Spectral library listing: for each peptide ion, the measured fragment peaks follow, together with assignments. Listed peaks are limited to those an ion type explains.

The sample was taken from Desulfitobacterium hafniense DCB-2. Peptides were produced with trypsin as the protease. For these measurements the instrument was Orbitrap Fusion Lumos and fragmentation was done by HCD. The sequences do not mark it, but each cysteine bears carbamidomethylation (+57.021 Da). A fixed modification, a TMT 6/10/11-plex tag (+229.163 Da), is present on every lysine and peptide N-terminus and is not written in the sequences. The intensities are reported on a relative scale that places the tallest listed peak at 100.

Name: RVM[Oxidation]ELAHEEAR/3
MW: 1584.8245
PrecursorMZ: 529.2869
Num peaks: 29
102.056 6 immonium E
110.072 48 immonium H
158.094 11 y1-NH3
175.121 37 y1
193.641 8 b1++
229.132 9 y2-NH3
246.158 75 y2
321.157 31 y5++
356.676 8 y6++
375.202 21 y3
381.216 7 b4++
468.318 11 b2-NH3
473.278 11 b6++
504.246 39 y4
507.954 100 precursor-CH4SO+++
523.615 7 precursor-NH3+++
523.946 7 precursor-NH3+++ isotope
541.808 8 b7++
641.305 36 y5
697.426 10 b4-CH4SO
712.343 34 y6
744.397 8 b4-NH3
810.510 7 b5-CH4SO
825.428 14 y7
881.548 25 b6-CH4SO
936.461 8 y8-H2O
945.546 10 b6
954.471 7 y8
1037.508 6 y9-CH4SO
Confidence: near certain